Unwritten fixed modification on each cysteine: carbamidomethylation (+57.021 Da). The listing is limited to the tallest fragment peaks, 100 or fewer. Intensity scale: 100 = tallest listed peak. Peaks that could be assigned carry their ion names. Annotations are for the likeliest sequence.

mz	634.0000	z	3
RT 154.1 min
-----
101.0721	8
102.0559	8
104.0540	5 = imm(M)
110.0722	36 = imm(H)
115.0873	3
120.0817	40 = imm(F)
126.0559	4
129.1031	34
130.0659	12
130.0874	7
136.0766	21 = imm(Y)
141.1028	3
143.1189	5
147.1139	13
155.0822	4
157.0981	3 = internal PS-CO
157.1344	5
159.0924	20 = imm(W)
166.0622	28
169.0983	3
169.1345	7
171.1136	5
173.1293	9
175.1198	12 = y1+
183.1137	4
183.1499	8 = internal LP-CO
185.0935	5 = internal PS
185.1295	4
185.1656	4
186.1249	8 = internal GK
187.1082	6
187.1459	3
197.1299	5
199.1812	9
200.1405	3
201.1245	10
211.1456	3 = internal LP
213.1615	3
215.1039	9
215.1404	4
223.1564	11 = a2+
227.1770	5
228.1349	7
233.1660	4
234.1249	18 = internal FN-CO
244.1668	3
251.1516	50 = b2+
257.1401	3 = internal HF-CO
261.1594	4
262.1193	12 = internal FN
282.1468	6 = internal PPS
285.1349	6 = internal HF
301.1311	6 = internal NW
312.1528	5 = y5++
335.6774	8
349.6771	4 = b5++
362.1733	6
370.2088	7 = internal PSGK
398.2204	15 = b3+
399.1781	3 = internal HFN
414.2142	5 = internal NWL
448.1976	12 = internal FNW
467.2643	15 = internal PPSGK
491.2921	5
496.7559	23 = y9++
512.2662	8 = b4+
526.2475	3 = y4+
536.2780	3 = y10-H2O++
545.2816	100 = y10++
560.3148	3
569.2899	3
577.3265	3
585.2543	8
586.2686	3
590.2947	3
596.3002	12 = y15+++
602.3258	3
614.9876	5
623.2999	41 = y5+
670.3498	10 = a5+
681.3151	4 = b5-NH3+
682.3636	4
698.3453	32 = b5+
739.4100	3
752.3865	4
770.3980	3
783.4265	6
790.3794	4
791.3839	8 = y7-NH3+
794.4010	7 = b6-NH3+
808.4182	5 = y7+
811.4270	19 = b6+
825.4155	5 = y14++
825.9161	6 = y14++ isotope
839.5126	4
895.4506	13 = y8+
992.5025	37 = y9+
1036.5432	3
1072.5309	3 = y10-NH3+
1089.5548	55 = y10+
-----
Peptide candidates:
#1 IHFNWLPPSGKPMGYR, secure, 99%
Calculated mass: 1898.9614 Da

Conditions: The sample under study is from Homo sapiens. Experimental condition: material: cell line; clinical group: cervical cancer; strain: ME180. Enzymatic digestion was performed using trypsin. Method used for fragmentation: HCD.